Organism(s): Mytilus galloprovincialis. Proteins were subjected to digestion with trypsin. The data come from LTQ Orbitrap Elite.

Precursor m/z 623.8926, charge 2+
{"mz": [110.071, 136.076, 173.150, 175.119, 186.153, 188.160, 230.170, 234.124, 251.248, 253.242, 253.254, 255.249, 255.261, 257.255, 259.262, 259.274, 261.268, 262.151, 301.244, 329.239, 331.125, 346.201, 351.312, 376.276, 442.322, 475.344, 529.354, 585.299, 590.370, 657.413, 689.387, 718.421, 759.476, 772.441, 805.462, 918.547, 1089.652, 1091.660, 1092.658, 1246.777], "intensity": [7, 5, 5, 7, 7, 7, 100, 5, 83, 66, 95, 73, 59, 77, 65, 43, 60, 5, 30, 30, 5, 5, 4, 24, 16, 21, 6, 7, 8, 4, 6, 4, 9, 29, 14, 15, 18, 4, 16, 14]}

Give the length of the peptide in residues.
Number of residues: 7.

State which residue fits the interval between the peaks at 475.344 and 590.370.
The distance between the peaks is 115.026, which fits the residue mass of aspartate (D), 115.027.

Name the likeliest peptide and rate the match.
[+229.1629]-VLSQDVK[+229.1629] (very strong)

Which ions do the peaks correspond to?
230.170 = whole tag, 329.239 = b_1, 301.244 = a_1, 772.441 = b_5, 376.276 = y_1, 475.344 = y_2, 442.322 = b_2, 918.547 = y_6, 1246.777 = prec, 805.462 = y_5, 590.370 = y_3, 529.354 = b_3, 657.413 = b_4

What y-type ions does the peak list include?
y1, y2, y3, y5 and y6.

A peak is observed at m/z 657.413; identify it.
m/z: 657.413 | Ion: b_4 | Description: the first 4 residues (VLSQ), charge 1+